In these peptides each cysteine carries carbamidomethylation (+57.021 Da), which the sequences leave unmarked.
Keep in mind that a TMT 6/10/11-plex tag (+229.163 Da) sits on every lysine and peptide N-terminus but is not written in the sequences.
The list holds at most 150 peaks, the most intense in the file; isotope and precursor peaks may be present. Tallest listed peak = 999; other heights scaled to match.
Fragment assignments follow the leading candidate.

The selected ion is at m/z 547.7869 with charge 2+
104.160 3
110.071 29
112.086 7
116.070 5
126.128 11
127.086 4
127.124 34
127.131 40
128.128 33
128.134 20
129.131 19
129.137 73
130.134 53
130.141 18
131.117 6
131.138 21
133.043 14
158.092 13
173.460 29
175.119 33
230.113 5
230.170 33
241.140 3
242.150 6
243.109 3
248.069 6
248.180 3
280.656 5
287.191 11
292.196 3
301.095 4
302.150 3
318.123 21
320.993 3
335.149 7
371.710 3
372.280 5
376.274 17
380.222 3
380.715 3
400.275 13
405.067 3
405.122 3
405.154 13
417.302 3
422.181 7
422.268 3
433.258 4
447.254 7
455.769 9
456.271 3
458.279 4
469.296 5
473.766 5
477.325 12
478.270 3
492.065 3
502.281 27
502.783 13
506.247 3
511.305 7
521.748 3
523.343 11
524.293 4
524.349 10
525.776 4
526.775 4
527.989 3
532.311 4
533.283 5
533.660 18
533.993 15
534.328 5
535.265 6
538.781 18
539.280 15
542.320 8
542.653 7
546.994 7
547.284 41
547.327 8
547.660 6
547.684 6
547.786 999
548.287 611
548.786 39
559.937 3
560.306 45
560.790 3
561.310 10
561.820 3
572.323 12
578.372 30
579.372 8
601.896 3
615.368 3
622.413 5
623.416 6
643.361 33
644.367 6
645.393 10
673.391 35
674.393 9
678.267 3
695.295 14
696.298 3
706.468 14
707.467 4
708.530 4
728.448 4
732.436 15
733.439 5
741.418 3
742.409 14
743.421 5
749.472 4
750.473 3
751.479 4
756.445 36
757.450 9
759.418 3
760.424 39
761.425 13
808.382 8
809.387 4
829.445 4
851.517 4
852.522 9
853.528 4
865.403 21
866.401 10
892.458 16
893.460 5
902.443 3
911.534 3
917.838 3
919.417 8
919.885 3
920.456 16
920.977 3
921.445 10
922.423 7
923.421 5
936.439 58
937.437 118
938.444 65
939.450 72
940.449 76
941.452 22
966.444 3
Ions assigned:
175.119 → y1 +R
335.149 → y2 +C
422.181 → y3 +S
535.265 → y4 +L
695.295 → y5 +C
808.382 → y6 +L
287.191 → b1 +G
400.275 → b2 +L
560.306 → b3 +C
673.391 → b4 +L
760.424 → b5 +S
920.456 → b6 +C
158.092 → y1-NH3
318.123 → y2-NH3
405.154 → y3-NH3
678.267 → y5-NH3
742.409 → b5-H2O
902.443 → b6-H2O
372.280 → a2
532.311 → a3
645.393 → a4
892.458 → a6
538.781 → precursor-H2O^2
547.786 → precursor^2
112.086 → Imm-R-NH3
133.043 → Imm-C(cam)
230.170 → tag ion
126.128 → reporter
127.124 → reporter
127.131 → reporter
128.128 → reporter
128.134 → reporter
129.131 → reporter
129.137 → reporter
130.134 → reporter
130.141 → reporter
131.138 → reporter
539.280 → precursor-H2O^2+i
548.287 → precursor^2+i
548.786 → precursor^2+2i
561.310 → b3+i
674.393 → b4+i
696.298 → y5+i
761.425 → b5+i
809.387 → y6+i
893.460 → a6+i
Ranked matches:
1. GLCLSCR [65%]
2. GICLSCR [30%]

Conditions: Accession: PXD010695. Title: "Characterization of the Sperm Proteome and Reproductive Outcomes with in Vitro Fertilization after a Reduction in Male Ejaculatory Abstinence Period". Source organism: Homo sapiens. Experimental condition: material: sperm from semen; clinical group: normal. Proteolysis was carried out with trypsin. The fragmentation method was HCD, and the measurements were made on Orbitrap Fusion.